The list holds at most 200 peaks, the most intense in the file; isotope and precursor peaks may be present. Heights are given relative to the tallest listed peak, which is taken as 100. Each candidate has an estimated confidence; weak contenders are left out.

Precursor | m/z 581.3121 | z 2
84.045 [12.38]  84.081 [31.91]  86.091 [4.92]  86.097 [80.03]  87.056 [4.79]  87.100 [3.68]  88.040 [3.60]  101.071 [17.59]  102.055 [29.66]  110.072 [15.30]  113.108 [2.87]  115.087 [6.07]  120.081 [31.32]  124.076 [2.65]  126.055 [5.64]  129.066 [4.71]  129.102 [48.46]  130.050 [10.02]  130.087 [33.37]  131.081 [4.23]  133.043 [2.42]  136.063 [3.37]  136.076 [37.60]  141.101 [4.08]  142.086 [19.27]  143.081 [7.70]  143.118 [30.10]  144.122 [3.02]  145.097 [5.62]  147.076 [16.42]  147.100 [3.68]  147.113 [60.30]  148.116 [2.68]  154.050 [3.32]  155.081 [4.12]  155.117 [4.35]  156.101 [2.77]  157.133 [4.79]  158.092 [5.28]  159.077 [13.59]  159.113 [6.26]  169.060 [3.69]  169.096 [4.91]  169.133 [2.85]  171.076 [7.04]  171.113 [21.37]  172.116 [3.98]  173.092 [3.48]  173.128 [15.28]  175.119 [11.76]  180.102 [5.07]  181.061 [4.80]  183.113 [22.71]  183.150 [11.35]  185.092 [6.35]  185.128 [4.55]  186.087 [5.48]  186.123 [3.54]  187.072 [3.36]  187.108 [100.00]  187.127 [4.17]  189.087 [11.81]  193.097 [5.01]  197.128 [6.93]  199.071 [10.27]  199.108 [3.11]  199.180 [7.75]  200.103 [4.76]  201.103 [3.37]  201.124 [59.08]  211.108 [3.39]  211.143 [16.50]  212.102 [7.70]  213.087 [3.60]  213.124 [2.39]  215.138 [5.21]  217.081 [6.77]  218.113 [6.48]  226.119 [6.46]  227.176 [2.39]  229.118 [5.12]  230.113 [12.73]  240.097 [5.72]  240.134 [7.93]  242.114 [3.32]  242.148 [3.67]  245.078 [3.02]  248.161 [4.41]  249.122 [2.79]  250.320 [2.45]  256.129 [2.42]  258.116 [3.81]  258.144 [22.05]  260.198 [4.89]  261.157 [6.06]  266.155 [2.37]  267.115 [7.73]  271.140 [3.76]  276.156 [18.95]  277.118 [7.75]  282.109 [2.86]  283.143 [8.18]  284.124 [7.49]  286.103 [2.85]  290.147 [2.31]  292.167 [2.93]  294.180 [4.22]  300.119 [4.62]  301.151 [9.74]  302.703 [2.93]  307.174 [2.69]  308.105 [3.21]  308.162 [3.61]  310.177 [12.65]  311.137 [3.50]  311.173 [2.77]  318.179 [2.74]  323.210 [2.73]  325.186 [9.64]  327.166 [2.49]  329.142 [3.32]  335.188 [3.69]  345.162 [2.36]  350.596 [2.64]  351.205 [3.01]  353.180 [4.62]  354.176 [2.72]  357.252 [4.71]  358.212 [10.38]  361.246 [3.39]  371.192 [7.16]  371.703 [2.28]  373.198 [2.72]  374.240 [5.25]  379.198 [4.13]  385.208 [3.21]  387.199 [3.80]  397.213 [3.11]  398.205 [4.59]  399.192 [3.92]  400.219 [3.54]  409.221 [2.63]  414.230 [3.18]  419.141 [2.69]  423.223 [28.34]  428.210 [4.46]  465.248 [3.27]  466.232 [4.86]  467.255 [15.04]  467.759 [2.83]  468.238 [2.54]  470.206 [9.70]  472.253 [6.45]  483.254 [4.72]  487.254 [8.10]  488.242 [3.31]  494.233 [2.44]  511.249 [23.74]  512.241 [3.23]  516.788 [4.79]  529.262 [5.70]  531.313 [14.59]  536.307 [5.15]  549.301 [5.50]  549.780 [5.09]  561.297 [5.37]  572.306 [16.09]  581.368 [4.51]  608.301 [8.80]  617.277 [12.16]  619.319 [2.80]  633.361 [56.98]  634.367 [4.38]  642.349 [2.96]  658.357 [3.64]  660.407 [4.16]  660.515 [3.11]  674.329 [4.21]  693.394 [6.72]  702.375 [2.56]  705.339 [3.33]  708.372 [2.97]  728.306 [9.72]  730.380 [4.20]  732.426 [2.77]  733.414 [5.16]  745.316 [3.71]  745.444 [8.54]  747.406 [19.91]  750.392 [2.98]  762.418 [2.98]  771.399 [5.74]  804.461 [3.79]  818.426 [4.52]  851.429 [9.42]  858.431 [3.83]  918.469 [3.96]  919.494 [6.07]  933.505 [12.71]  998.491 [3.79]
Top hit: EVK(cm)NPLFEK
Certainty: favoured, 75%
Other candidates: none found
Neutral mass: 1160.610 Da
What each peak is:
m/z 147.113: y1
m/z 276.156: y2
m/z 423.223: y3
m/z 536.307: y4
m/z 633.361: y5
m/z 747.406: y6
m/z 933.505: y7
m/z 467.255: y7++
m/z 516.788: y8++
m/z 229.118: b2
m/z 529.262: b4
m/z 129.102: y1-H2O
m/z 130.087: y1-NH3
m/z 258.144: y2-H2O
m/z 730.380: y6-NH3
m/z 211.108: b2-H2O
m/z 397.213: b3-H2O
m/z 511.249: b4-H2O
m/z 512.241: b4-NH3
m/z 256.129: b4-H2O++
m/z 608.301: b5-H2O
m/z 998.491: b8-NH3
m/z 102.055: a1
m/z 201.124: a2
m/z 572.306: parent-H2O++
m/z 325.186: NPL internal
m/z 358.212: PLF internal
m/z 398.205: K(cm)NP internal
m/z 400.219: VK(cm)N internal
m/z 472.253: NPLF internal
m/z 487.254: PLFE internal
m/z 84.045: imm E-H2O
m/z 84.081: imm K-NH3
m/z 86.097: imm L/I
m/z 87.056: imm N
m/z 120.081: imm F
m/z 87.100: imm L/I isotope
m/z 148.116: y1 isotope
m/z 467.759: y7++ isotope
m/z 634.367: y5 isotope

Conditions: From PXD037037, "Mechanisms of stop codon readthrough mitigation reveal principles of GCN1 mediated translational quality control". Species listed for the study: Caenorhabditis elegans and Homo sapiens. Digested with trypsin. Fragmentation: HCD; instrument: Q Exactive HF.